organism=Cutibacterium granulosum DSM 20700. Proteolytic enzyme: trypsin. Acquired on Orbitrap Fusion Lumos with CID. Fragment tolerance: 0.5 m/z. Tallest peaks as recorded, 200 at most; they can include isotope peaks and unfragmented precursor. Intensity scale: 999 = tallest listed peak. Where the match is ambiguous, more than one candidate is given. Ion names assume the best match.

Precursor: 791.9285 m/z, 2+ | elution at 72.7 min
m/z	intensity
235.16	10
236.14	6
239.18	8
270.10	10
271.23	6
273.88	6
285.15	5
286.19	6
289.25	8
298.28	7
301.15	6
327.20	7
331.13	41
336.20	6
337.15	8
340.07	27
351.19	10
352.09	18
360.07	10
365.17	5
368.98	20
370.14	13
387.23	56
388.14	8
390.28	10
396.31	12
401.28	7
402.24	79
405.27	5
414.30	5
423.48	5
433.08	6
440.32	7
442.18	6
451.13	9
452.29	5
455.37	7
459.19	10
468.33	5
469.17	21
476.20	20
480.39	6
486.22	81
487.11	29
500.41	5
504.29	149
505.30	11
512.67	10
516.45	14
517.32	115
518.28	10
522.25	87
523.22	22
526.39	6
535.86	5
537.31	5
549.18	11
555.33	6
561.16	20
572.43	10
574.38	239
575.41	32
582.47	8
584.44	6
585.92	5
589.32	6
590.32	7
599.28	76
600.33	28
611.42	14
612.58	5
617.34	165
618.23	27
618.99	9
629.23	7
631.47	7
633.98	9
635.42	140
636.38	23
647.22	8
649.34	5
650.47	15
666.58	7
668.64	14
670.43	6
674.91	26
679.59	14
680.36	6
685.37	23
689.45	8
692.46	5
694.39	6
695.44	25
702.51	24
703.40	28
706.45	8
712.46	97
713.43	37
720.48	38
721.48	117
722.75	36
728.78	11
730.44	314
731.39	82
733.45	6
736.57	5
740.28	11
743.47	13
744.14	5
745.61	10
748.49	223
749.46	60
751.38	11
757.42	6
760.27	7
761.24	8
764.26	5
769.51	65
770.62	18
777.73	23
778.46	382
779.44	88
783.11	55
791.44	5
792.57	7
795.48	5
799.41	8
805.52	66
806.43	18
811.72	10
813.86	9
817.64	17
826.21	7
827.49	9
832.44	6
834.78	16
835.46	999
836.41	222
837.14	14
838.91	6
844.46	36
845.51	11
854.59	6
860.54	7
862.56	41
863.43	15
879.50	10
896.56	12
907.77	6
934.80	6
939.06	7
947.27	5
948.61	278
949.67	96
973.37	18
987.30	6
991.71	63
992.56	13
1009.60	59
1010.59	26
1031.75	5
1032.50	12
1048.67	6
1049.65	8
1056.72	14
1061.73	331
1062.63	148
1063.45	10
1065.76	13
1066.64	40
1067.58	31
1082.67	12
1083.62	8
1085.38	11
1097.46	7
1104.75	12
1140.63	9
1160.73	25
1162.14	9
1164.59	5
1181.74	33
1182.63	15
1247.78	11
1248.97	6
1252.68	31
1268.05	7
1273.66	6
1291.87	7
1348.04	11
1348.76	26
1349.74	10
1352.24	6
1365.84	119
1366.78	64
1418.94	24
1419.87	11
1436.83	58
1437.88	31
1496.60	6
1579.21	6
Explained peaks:
402.24,y(4)
517.32,y(5) +D
574.38,y(6) +G
721.48,y(7) +F
778.46,y(8) +G
835.46,y(9) +G
948.61,y(10) +L
1061.73,y(11) +I
1160.73,y(12) +V
674.91,y(14)++ +TS
522.25,b(5)
635.42,b(6) +I
748.49,b(7) +L
805.52,b(8) +G
862.56,b(9) +G
1009.60,b(10) +F
1066.64,b(11) +G
1181.74,b(12) +D
1252.68,b(13) +A
1365.84,b(14) +I
1436.83,b(15) +A
703.40,y(7)-H2O
504.29,b(5)-H2O
617.34,b(6)-H2O
730.44,b(7)-H2O
844.46,b(9)-H2O
991.71,b(10)-H2O
1418.94,b(15)-H2O
720.48,a(7)
783.11,parent-H2O++
505.30,b(5)-H2O 13C
518.28,y(5) 13C
523.22,b(5) 13C
575.41,y(6) 13C
618.23,b(6)-H2O 13C
636.38,b(6) 13C
731.39,b(7)-H2O 13C
749.46,b(7) 13C
779.44,y(8) 13C
806.43,b(8) 13C
836.41,y(9) 13C
845.51,b(9)-H2O 13C
863.43,b(9) 13C
949.67,y(10) 13C
992.56,b(10)-H2O 13C
1010.59,b(10) 13C
1062.63,y(11) 13C
1067.58,b(11) 13C
1182.63,b(12) 13C
1366.78,b(14) 13C
1419.87,b(15)-H2O 13C
1437.88,b(15) 13C
Candidate sequences:
- SFTSVILGGFGDAIAK - almost certain
Formula: C73H115N17O22
Monoisotopic mass: 1581.8403 Da
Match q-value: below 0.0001
Protein match: NAD(P) transhydrogenase subunit beta (pntB, U1EVK0)
Species: Cutibacterium granulosum
Precursor neutral mass: 1581.842 Da
Residues the ladder does not order: S1-F2, T3-S4